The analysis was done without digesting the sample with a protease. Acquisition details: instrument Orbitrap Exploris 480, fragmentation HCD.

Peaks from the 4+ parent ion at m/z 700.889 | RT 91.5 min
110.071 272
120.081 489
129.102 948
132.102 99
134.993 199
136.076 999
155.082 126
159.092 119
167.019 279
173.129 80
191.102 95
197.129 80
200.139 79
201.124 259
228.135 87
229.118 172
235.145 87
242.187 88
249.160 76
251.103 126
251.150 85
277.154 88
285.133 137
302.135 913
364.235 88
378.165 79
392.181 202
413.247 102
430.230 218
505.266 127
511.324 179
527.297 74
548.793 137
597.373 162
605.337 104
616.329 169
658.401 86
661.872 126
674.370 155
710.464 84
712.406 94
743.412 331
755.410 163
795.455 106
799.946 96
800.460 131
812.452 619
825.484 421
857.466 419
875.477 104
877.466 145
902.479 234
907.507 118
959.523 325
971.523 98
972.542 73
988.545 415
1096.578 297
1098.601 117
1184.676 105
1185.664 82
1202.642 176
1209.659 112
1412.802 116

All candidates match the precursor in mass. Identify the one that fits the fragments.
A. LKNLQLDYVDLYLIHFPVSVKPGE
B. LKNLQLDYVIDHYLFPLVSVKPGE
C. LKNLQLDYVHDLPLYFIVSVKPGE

A, sequence LKNLQLDYVDLYLIHFPVSVKPGE. How many b and y ions match? 20 for A, 12 for B and 10 for C.

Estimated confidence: almost certain
Ion assignments: imm(Y) (136.08), y3 (302.14), y8 (812.45), imm(F) (120.08), b7 (825.48), y15^2 (857.47), b8 (988.55), y13^2 (743.41), y9 (959.52), y10 (1096.58), imm(H) (110.07), internal LD-CO (201.12), y4 (430.23), internal LDY (392.18), internal PVSVK (511.32), b10 (1202.64), internal LD (229.12), y6 (616.33), b5 (597.37), y10^2 (548.79), internal HF (285.13), internal DLYL (505.27), y12^2 (661.87), internal PG (155.08), y11 (1209.66), y11^2 (605.34), b7^2 (413.25), b8-NH3 (971.52), y14^2 (799.95), internal LY (277.15), b2 (242.19), internal LIH (364.24), internal NL (228.14), internal IH (251.15), b6 (710.46), internal PV (197.13), internal NL-CO (200.14), internal DYV (378.17), internal LY-CO (249.16), internal YLIH (527.30)